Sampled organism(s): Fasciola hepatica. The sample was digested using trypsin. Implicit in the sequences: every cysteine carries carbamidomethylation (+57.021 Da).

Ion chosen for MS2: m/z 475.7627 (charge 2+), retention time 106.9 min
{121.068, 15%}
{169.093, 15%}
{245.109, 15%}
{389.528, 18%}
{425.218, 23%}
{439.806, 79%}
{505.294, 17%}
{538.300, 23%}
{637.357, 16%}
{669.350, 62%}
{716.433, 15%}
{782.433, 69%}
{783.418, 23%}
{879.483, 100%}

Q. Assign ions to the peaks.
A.
425.218  y3 +FMK
538.300  y4 +L
669.350  y5 +M
782.433  y6 +I
879.483  y7 +P

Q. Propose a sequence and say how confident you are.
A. APIMLFMK
Chance of being right: 99%